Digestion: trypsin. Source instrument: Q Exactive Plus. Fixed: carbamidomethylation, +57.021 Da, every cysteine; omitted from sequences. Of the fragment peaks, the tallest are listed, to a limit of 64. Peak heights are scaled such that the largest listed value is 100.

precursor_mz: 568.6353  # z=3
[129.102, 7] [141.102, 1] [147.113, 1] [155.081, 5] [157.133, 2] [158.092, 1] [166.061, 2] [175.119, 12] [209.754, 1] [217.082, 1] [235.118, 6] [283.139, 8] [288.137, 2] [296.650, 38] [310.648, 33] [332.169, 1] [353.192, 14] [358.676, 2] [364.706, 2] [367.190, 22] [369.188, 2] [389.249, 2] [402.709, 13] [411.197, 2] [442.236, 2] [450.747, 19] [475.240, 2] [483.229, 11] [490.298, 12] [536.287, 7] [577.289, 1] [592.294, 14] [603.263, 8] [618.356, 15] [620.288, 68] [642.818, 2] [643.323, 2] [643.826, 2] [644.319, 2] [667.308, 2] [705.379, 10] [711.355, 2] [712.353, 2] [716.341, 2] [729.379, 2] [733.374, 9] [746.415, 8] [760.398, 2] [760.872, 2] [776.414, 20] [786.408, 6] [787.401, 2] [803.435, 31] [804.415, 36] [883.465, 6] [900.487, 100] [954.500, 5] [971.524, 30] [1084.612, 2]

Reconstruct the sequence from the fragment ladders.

The precursor sits at m/z 568.6353 with charge 3+, so the neutral mass is 1702.884 Da.

y series, read from the C-terminus, beginning at water plus a proton (19.018):
y1 175.119: +156.101 = R
y3 389.249: +214.130 = a gap (could be L/I + T, in either order)
y4 490.298: +101.049 = T
y5 618.356: +128.058 = Q
y6 746.415: +128.059 = Q
y7 803.435: +57.020 = G
y8 900.487: +97.052 = P
y9 971.524: +71.037 = A
y10 1084.612: +113.088 = L/I
Interval from the last y ion to the full peptide (MH+): 619.28 = an unread stretch

The b series goes from the N-terminus, and its starting value is a proton (1.007):
b 369.188: +368.181 = an unread stretch
b 483.229: +114.041 = N
b 620.288: +137.059 = H
b 733.374: +113.086 = L/I
b 804.415: +71.041 = A

These singly charged ions give only part of the sequence: [368.181]NHLAPGQQT[214.130]R. Mass does not tell L from I, so L stands for either.

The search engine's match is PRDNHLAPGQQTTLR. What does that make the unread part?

368.181 = PRD (calculated 368.181)
214.130 = TL (calculated 214.132)
Its calculated mass is 1702.886 Da, and the precursor gives 1702.884.

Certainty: 99%
Peaks accounted for:
155.081 → internal PG
158.092 → y1-NH3
175.119 → y1
283.139 → internal PGQ
310.648 → b5++
358.676 → b6-NH3++
364.706 → y6-H2O++
367.190 → b6++
369.188 → b3
389.249 → y3
402.709 → b7++
411.197 → internal PGQQ
450.747 → y8++
483.229 → b4
490.298 → y4
536.287 → y14+++
592.294 → a5
603.263 → b5-NH3
618.356 → y5
620.288 → b5
705.379 → a6
716.341 → b6-NH3
733.374 → b6
746.415 → y6
776.414 → a7
803.435 → y7
804.415 → b7
900.487 → y8
954.500 → y9-NH3
971.524 → y9
1084.612 → y10